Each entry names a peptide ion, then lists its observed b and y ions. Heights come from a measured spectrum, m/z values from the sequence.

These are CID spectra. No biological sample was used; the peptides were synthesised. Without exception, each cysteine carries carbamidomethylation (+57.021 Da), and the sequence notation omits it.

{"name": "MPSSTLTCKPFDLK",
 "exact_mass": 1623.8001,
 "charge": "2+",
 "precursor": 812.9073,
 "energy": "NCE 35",
 "mz": [260.197, 316.133, 375.224, 403.165, 454.239, 503.738, 504.212, 522.292, 552.265, 561.305, 611.829, 617.296, 619.345, 625.799, 655.345, 683.312, 698.861, 718.344, 739.855, 747.440, 878.375, 907.471, 1006.470, 1008.518, 1103.522, 1121.602, 1222.650, 1250.591, 1309.682, 1365.618, 1396.714, 1478.702, 1493.767],
 "height": [31, 6, 5, 3, 1, 3, 6, 3, 1, 1, 3, 14, 65, 4, 18, 17, 33, 9, 19, 99, 8, 27, 37, 67, 6, 29, 14, 10, 12, 100, 14, 17, 3],
 "ion": ["y2", "b3", "y3", "b4", "y7 2+", "b9 2+", "b5", "y4", "b10 2+", "y9 2+", "y10 2+", "b6", "y5", "b11 2+", "y11 2+", "b12 2+", "y12 2+", "b7", "b13 2+", "y6", "b8", "y7", "b9", "y8", "b10", "y9", "y10", "b11", "y11", "b12", "y12", "b13", "y13"]}

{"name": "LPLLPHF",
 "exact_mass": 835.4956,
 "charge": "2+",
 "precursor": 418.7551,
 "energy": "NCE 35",
 "mz": [166.086, 211.144, 303.145, 313.687, 324.228, 336.216, 362.213, 400.198, 437.312, 513.282, 626.366, 671.424, 723.419],
 "height": [1, 9, 2, 2, 4, 8, 100, 16, 3, 5, 23, 3, 7],
 "ion": ["y1", "b2", "y2", "y5 2+", "b3", "b6 2+", "y6 2+", "y3", "b4", "y4", "y5", "b6", "y6"]}

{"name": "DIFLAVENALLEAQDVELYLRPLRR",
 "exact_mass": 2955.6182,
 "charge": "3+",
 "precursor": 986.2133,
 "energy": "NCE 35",
 "mz": [331.220, 376.187, 487.306, 489.271, 541.357, 560.308, 608.370, 657.904, 659.376, 697.458, 715.417, 779.447, 788.419, 810.542, 814.965, 879.487, 902.462, 973.605, 1028.089, 1085.111, 1086.689, 1149.632, 1199.667, 1208.642, 1215.732, 1234.685, 1257.168, 1291.227, 1313.710, 1314.800, 1328.710, 1364.761, 1391.760, 1399.747, 1421.303, 1429.827],
 "height": [7, 15, 3, 7, 3, 17, 5, 45, 14, 2, 5, 6, 6, 3, 18, 31, 5, 12, 27, 51, 34, 90, 100, 3, 3, 92, 3, 49, 1, 4, 4, 19, 2, 2, 2, 1],
 "ion": ["y2", "b3", "y7 2+", "b4", "y4", "b5", "y9 2+", "y10 2+", "b6", "y5", "y11 2+", "y12 2+", "b7", "y6", "y13 2+", "y14 2+", "b8", "y7", "y17 2+", "y18 2+", "y8", "y19 2+", "b11", "b21 2+", "y9", "y21 2+", "b22 2+", "y22 2+", "b23 2+", "y10", "b12", "y23 2+", "b24 2+", "b13", "y24 2+", "y11"]}

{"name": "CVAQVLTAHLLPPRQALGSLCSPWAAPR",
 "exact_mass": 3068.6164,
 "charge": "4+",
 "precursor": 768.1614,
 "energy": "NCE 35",
 "mz": [260.106, 331.143, 343.209, 349.193, 392.709, 414.246, 459.202, 490.753, 529.266, 547.295, 557.291, 558.270, 562.315, 589.642, 600.325, 601.293, 603.837, 621.993, 623.689, 642.696, 652.363, 657.835, 659.688, 671.354, 693.353, 697.378, 700.890, 709.402, 743.069, 757.383, 784.410, 791.756, 800.430, 824.107, 835.433, 838.125, 843.439, 871.148, 878.488, 883.960, 886.133, 909.812, 913.834, 932.486, 933.491, 935.030, 937.513, 944.441, 963.541, 965.842, 970.536, 980.498, 989.028, 1007.057, 1045.570, 1057.525, 1063.599, 1093.582, 1114.099, 1143.614, 1144.557, 1149.618, 1187.130, 1206.666, 1306.218],
 "height": [3, 2, 2, 5, 3, 6, 2, 4, 2, 8, 3, 1, 1, 5, 5, 2, 6, 5, 3, 2, 3, 1, 2, 6, 4, 19, 6, 4, 10, 4, 11, 4, 4, 1, 6, 8, 4, 19, 6, 15, 4, 5, 15, 32, 16, 10, 100, 12, 6, 3, 3, 3, 12, 10, 8, 2, 8, 2, 2, 2, 6, 1, 3, 3, 1],
 "ion": ["b2", "b3", "y3", "y6 2+", "y7 2+", "y4", "b4", "b9 2+", "y9 2+", "b10 2+", "y15 3+", "b5", "b15 3+", "y16 3+", "y5", "y11 2+", "b11 2+", "y17 3+", "b17 3+", "b18 3+", "b12 2+", "y12 2+", "y18 3+", "b6", "y13 2+", "y6", "b13 2+", "b20 3+", "y20 3+", "y14 2+", "y7", "b22 3+", "y22 3+", "b23 3+", "y15 2+", "y23 3+", "b8", "y24 3+", "b16 2+", "y16 2+", "b24 3+", "b25 3+", "y25 3+", "y17 2+", "b26 3+", "b17 2+", "y26 3+", "y8", "b18 2+", "b27 3+", "y27 3+", "b9", "y18 2+", "b19 2+", "y19 2+", "y9", "b20 2+", "b10", "y20 2+", "b21 2+", "y10", "y21 2+", "b22 2+", "b11", "y24 2+"]}

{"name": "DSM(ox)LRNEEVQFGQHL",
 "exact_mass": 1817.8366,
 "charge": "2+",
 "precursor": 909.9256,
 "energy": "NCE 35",
 "mz": [269.161, 454.241, 601.309, 711.820, 729.368, 735.378, 775.849, 828.436, 844.378, 852.412, 862.372, 957.479, 991.415, 1090.483, 1200.564, 1218.542, 1365.610, 1422.632, 1550.690],
 "height": [8, 12, 23, 12, 12, 4, 4, 19, 58, 100, 12, 8, 19, 31, 8, 31, 23, 8, 35],
 "ion": ["y2", "y4", "y5", "b12 2+", "y6", "y12 2+", "b13 2+", "y7", "b14 2+", "y14 2+", "b7", "y8", "b8", "b9", "y10", "b10", "b11", "b12", "b13"]}

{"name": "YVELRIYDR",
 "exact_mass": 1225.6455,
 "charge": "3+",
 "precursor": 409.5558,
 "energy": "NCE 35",
 "mz": [263.139, 418.243, 482.764, 532.298],
 "height": [9, 7, 100, 17],
 "ion": ["b2", "y6 2+", "y7 2+", "y8 2+"]}